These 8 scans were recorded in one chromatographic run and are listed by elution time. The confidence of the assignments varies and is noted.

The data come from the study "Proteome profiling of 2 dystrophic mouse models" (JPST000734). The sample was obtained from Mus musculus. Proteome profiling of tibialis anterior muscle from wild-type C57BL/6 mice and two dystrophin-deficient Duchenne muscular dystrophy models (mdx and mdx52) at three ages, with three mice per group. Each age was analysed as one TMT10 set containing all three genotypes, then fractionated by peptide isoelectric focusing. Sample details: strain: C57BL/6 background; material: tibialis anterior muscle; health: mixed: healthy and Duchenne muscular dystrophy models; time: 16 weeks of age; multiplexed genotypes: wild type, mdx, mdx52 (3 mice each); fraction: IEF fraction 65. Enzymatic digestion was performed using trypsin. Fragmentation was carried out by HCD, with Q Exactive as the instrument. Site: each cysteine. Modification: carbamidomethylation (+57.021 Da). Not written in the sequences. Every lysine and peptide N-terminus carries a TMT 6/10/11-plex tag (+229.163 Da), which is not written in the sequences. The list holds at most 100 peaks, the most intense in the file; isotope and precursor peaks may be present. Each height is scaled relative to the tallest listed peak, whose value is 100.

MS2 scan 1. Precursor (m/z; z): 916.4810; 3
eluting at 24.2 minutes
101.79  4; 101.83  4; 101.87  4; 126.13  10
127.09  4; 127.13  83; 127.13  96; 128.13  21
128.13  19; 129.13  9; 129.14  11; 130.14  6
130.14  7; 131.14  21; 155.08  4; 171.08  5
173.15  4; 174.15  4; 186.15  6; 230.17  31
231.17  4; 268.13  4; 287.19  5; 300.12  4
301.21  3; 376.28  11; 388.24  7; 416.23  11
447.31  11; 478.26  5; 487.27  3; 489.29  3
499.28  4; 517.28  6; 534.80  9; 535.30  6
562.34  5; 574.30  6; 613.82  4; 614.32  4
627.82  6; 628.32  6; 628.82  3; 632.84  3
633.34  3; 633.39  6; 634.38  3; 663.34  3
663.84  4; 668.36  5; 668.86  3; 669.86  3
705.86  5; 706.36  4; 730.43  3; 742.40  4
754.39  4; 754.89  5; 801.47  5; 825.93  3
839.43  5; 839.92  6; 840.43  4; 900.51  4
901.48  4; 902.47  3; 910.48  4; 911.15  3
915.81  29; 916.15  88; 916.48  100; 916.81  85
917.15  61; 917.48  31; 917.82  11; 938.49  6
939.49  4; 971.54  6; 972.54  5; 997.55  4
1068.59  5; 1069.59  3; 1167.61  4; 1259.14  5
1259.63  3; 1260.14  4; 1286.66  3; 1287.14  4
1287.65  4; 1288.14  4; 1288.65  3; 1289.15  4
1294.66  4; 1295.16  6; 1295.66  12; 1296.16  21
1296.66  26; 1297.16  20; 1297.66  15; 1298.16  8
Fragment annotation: b_1 +G (287.19) | b_3 +SP[+15.9949] (487.27) | b_6 +GPP[+15.9949] (754.39) | b_12-H2O (1286.66) | p-H2O³⁺ (910.48) | p³⁺ (916.48) | intact tag (230.17) | reporter ion (126.13) | reporter ion (127.13) | reporter ion (127.13) | reporter ion (128.13) | reporter ion (128.13) | reporter ion (129.13) | reporter ion (129.14) | reporter ion (130.14) | reporter ion (130.14) | reporter ion (131.14) | intact tag isotope (231.17) | p³⁺ isotope (916.81) | p³⁺ 2nd isotope (917.15) | p³⁺ 3rd isotope (917.48)
Proposed peptide: GSP[+15.9949]GPP[+15.9949]GPIGP[+15.9949]P[+15.9949]GFP[+15.9949]GAVGSP[+15.9949]GLPVRT - outside chance, 15%; or GSP[+15.9949]GPP[+15.9949]GP[+15.9949]IGPP[+15.9949]GFP[+15.9949]GAVGSP[+15.9949]GLPVRT - outside chance, 15%

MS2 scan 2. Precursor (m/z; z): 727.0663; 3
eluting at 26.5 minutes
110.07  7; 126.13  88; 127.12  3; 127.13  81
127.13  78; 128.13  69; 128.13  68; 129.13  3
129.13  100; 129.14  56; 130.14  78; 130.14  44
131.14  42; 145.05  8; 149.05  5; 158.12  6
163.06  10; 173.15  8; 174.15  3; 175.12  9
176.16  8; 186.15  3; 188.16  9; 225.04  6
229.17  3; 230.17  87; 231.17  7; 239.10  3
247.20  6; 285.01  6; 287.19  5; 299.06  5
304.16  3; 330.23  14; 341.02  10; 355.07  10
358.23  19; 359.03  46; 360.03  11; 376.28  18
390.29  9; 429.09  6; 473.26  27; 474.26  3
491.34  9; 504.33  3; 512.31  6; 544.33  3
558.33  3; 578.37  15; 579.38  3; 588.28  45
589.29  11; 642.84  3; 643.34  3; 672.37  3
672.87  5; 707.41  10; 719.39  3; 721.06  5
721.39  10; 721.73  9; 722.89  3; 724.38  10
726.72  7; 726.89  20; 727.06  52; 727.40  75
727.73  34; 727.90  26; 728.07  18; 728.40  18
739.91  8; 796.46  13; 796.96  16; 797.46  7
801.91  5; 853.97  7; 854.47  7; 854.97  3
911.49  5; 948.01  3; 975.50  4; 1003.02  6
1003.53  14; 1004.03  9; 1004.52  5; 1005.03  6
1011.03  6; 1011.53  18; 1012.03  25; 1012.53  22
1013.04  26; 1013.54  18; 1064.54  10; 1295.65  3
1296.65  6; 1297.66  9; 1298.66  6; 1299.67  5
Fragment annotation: no ion series assigned
Proposed peptide: no reliable match

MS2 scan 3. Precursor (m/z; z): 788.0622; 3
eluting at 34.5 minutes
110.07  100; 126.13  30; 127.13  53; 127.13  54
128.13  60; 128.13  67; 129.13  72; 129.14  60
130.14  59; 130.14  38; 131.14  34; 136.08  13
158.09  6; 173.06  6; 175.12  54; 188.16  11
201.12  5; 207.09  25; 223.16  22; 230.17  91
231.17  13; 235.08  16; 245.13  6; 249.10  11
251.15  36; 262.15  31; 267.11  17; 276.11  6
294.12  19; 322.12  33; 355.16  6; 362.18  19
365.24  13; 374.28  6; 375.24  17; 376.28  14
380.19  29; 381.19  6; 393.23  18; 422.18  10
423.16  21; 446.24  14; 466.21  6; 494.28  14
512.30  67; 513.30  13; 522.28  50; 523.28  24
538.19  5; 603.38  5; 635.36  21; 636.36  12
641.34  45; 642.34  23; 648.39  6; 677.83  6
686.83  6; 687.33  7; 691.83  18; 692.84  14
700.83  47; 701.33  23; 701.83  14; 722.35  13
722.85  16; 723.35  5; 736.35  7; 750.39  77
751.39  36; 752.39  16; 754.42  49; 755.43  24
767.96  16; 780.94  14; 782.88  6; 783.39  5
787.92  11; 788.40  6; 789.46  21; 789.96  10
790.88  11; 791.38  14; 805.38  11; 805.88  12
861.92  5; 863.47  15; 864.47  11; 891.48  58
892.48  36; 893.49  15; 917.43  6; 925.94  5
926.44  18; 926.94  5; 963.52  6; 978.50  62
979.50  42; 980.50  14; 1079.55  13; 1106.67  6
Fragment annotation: y_1 +R (175.12) | y_2 +S (262.15) | y_3 +I (375.24) | y_4 +H (512.30) | y_5 +E (641.34) | y_6 +L (754.42) | y_7 +H (891.48) | y_7²⁺ (446.24) | b_1 +Y (393.23) | b_2 +E (522.28) | b_3 +I (635.36) | b_4 +D (750.39) | b_5 +L (863.47) | b_6 +D (978.50) | b_7 +T (1079.55) | b_10²⁺ +SD[-18.0106]H (700.83) | b_11²⁺ +A (736.35) | b_14²⁺ +HLE (925.94) | y_1-NH3 (158.09) | y_2-NH3 (245.13) | b_10-H2O²⁺ (691.83) | a_1 (365.24) | a_2 (494.28) | int(IS) (201.12) | int(D[-18.0106]H-CO) (207.09) | int(HL-CO) (223.16) | int(D[-18.0106]H) (235.08) | int(EH-H2O) (249.10) | int(HL) (251.15) | int(EH) (267.11) | int(SD[-18.0106]H) (322.12) | int(HLE-H2O) (362.18) | int(HLE) (380.19) | int(TSD[-18.0106]H) (423.16) | immonium H (110.07) | immonium Y (136.08) | intact tag (230.17) | reporter ion (126.13) | reporter ion (127.13) | reporter ion (127.13) | reporter ion (128.13) | reporter ion (128.13) | reporter ion (129.13) | reporter ion (129.14) | reporter ion (130.14) | reporter ion (130.14) | reporter ion (131.14) | intact tag isotope (231.17) | int(HLE) isotope (381.19) | y_4 isotope (513.30) | b_2 isotope (523.28) | b_3 isotope (636.36) | y_5 isotope (642.34) | b_10²⁺ isotope (701.33) | b_10²⁺ 2nd isotope (701.83) | b_4 isotope (751.39) | b_4 2nd isotope (752.39) | y_6 isotope (755.43) | b_5 isotope (864.47) | y_7 isotope (892.48) | y_7 2nd isotope (893.49) | b_6 isotope (979.50) | b_6 2nd isotope (980.50)
Proposed peptide: YEIDLDTSD[-18.0106]HAHLEHISR - favoured, 70%; or YEIDLDTS[-18.0106]DHAHLEHISR - outside chance, 20%
From protein: ATP-dependent 6-phosphofructokinase, muscle type (Pfkm, P47857)

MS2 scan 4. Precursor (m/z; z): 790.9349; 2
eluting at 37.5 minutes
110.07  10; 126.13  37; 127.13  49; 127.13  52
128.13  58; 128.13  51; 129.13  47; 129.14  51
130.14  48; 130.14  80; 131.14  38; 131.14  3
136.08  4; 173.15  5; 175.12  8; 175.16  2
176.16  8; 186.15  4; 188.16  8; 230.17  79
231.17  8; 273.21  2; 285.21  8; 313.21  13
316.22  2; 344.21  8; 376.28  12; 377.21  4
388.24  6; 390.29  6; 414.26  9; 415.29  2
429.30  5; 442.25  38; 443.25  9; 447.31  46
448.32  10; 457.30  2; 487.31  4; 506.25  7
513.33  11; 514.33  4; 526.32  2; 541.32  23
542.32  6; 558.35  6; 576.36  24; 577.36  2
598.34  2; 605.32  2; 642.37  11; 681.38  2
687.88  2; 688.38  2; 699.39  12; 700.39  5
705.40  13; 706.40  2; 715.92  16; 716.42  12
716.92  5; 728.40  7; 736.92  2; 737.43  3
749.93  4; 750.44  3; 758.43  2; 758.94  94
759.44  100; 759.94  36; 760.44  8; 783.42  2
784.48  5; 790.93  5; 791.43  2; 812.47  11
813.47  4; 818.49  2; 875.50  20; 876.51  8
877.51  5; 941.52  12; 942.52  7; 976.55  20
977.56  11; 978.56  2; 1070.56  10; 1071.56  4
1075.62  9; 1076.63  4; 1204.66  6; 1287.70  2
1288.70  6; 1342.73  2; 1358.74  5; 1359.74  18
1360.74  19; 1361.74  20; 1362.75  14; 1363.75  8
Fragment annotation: no ion series assigned
Proposed peptide: unknown

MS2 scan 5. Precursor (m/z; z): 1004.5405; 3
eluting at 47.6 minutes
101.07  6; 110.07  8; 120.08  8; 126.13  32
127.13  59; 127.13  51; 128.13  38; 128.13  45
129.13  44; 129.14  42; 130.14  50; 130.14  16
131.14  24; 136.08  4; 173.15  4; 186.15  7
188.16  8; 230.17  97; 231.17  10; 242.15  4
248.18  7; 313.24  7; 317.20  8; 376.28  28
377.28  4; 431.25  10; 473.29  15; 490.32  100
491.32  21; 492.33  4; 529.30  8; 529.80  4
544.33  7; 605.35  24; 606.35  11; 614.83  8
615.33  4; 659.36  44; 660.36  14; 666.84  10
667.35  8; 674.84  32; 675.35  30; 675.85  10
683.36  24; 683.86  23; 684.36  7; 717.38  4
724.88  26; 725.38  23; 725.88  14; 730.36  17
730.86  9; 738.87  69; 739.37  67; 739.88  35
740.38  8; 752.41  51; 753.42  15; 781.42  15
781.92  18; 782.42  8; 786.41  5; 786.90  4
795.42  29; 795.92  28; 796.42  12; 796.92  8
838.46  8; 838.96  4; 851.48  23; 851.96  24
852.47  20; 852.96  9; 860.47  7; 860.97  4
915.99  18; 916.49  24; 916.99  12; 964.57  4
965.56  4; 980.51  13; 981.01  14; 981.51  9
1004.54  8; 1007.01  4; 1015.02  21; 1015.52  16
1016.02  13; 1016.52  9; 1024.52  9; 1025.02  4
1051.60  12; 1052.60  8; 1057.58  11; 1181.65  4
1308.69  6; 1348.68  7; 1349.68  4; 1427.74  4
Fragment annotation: y_1 +K (376.28) | y_2 +N (490.32) | y_3 +D (605.35) | y_4 +F (752.41) | y_5 +V (851.48) | y_6 +L (964.57) | y_7 +S (1051.60) | y_9 +QE (1308.69) | b_1 +S (317.20) | b_2 +N (431.25) | b_3 +I (544.33) | b_4 +D (659.36) | b_7 +RLE (1057.58) | b_7²⁺ (529.30) | b_14²⁺ (916.49) | b_16²⁺ +ES (1024.52) | y_2-NH3 (473.29) | b_10-H2O (1348.68) | b_10-H2O²⁺ (674.84) | b_11-H2O²⁺ (730.36) | p³⁺ (1004.54) | int(LQ) (242.15) | immonium Q (101.07) | immonium H (110.07) | immonium F (120.08) | intact tag (230.17) | reporter ion (126.13) | reporter ion (127.13) | reporter ion (127.13) | reporter ion (128.13) | reporter ion (128.13) | reporter ion (129.13) | reporter ion (129.14) | reporter ion (130.14) | reporter ion (130.14) | reporter ion (131.14) | intact tag isotope (231.17) | y_1 isotope (377.28) | y_2 isotope (491.32) | y_2 2nd isotope (492.33) | b_7²⁺ isotope (529.80) | y_3 isotope (606.35) | b_4 isotope (660.36) | b_10-H2O²⁺ isotope (675.35) | b_10-H2O²⁺ 2nd isotope (675.85) | b_11-H2O²⁺ isotope (730.86) | y_4 isotope (753.42) | b_14²⁺ isotope (916.99) | b_16²⁺ isotope (1025.02) | y_7 isotope (1052.60) | b_10-H2O isotope (1349.68)
Proposed peptide: SNIDRLEGDHQ[-17.0265]LLQESLVFDNK - outside chance, 35%

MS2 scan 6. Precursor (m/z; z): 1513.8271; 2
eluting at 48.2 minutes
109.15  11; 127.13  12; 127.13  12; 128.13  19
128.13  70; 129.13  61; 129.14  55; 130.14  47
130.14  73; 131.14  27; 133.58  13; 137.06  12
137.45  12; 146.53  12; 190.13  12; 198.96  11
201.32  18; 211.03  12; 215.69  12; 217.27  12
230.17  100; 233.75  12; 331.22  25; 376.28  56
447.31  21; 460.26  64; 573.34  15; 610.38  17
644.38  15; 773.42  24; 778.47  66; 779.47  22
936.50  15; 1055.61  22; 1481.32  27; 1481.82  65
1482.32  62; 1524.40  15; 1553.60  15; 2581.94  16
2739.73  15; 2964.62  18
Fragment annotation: y_1 +K (376.28) | y_2 +A (447.31) | y_3 +Y (610.38) | y_5 +PA (778.47) | b_1 +T (331.22) | b_2 +E (460.26) | b_3 +L (573.34) | b_4 +A (644.38) | b_5 +E (773.42) | p-CH4SO²⁺ (1481.32) | intact tag (230.17) | reporter ion (127.13) | reporter ion (127.13) | reporter ion (128.13) | reporter ion (128.13) | reporter ion (129.13) | reporter ion (129.14) | reporter ion (130.14) | reporter ion (130.14) | reporter ion (131.14) | y_5 isotope (779.47) | p-CH4SO²⁺ isotope (1481.82) | p-CH4SO²⁺ 2nd isotope (1482.32)
Proposed peptide: TELAEPIAIRPTSETVM[+15.9949]YPAYAK with an M+1 precursor - favoured, 70%; or TELAEP[+15.9949]IAIRPTSETVMYPAYAK with an M+1 precursor - outside chance, 10%; or TELAEPIAIRP[+15.9949]TSETVMYPAYAK with an M+1 precursor - outside chance, 10%
From protein: Bifunctional glutamate/proline--tRNA ligase (Eprs1, Q8CGC7)

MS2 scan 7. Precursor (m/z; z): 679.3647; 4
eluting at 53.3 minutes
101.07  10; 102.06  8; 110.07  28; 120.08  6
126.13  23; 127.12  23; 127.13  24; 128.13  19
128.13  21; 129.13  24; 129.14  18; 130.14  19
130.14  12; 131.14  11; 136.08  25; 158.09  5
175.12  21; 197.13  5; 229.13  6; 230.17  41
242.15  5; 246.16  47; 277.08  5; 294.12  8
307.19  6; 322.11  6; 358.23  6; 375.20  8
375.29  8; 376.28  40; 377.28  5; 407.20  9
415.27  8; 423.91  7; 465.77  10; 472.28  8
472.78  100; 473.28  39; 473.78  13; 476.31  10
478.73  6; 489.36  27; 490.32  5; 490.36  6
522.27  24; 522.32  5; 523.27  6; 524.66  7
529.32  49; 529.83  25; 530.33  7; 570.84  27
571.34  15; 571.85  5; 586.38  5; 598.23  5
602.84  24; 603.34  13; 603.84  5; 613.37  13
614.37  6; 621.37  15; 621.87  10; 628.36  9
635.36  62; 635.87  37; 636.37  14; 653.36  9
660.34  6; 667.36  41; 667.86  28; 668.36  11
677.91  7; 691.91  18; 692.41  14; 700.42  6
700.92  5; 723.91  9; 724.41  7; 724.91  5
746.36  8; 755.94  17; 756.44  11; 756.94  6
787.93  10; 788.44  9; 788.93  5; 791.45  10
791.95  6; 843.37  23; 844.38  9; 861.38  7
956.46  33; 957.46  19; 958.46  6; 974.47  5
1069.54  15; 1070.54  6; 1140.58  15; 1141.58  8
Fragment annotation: no ion series assigned
Proposed peptide: none found

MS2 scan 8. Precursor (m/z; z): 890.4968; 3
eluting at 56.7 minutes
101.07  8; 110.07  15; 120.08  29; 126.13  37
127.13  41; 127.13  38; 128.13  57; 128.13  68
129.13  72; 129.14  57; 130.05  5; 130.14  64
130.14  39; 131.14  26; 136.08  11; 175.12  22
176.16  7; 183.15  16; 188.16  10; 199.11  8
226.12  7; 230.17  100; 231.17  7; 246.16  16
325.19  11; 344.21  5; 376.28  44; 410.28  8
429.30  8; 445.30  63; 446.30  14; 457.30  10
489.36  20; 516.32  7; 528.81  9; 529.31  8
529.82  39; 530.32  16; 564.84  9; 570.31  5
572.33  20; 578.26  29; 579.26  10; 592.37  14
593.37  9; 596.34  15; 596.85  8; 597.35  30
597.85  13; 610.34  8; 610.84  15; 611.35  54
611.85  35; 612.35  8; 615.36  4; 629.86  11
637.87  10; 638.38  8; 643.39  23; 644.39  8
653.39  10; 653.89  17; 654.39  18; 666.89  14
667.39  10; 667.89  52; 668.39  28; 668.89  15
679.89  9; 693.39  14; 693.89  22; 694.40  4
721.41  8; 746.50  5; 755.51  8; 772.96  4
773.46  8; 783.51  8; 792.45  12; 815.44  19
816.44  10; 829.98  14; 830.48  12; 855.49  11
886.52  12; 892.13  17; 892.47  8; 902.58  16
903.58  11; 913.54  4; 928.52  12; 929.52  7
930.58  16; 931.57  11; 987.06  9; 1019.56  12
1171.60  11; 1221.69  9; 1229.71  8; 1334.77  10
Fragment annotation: y_1 +R (175.12) | y_5 (643.39) | y_7 +GD (815.44) | y_8 +I (928.52) | y_10 +NE (1171.60) | b_6 (783.51) | b_7 +F (930.58) | b_9²⁺ +PT (564.84) | b_11²⁺ +EQ (693.39) | b_7-NH3 (913.54) | a_6 (755.51) | a_7 (902.58) | immonium Q (101.07) | immonium F (120.08) | intact tag (230.17) | reporter ion (126.13) | reporter ion (127.13) | reporter ion (127.13) | reporter ion (128.13) | reporter ion (128.13) | reporter ion (129.13) | reporter ion (129.14) | reporter ion (130.14) | reporter ion (130.14) | reporter ion (131.14) | intact tag isotope (231.17) | y_5 isotope (644.39) | b_11²⁺ isotope (693.89) | b_11²⁺ 2nd isotope (694.40) | y_7 isotope (816.44) | a_7 isotope (903.58) | y_8 isotope (929.52)
Proposed peptide: RVGIGAFPTEQINEIGDLLQNR - probable, 90%
Matched intensity: 46%
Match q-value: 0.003
From protein: Adenylosuccinate synthetase isozyme 1 (Adss1, P28650)
Termini: one end was not made by the enzyme